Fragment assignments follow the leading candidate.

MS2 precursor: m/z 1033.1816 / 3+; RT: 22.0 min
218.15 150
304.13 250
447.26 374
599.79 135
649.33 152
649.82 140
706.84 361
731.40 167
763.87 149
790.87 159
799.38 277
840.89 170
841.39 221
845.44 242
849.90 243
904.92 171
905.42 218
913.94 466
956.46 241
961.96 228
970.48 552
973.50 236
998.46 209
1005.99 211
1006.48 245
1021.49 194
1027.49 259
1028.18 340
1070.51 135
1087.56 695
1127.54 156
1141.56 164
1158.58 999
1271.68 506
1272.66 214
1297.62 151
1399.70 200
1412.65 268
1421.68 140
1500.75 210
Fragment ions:
218.15  y2
447.26  y4
731.40  y7
845.44  y8
973.50  y9
1087.56  y10
1158.58  y11
1271.68  y12
1500.75  y14
1127.54  b9
599.79  b10²⁺
649.33  b11²⁺
1412.65  b12
706.84  b12²⁺
763.87  b13²⁺
799.38  b14²⁺
849.90  b15²⁺
913.94  b16²⁺
970.48  b17²⁺
1005.99  b18²⁺
956.46  y9-NH3
1070.51  y10-NH3
1141.56  y11-NH3
790.87  b14-NH3²⁺
840.89  b15-H2O²⁺
841.39  b15-NH3²⁺
904.92  b16-H2O²⁺
905.42  b16-NH3²⁺
961.96  b17-NH3²⁺
1027.49  precursor-NH3³⁺
Potential peptides: {"KQAEQERQEAVDNATQLANQNNGLTQAK": "99%"}
Modified residues: none
Calculated mass: 3096.5184 Da
Precursor error: +1.5 ppm
Bond coverage: 15 of 27
Source protein: Myosin motor domain-containing protein (pdam_00004233, A0A3M6UH47)
Position in protein: 1686-1713

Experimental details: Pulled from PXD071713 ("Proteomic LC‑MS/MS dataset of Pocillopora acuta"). Taxonomy: Pocillopora acuta. Sample details: material: whole larvae (pool of 10); time: planula larva. The enzyme used for digestion was trypsin. Run on Q Exactive HF, fragmented with HCD.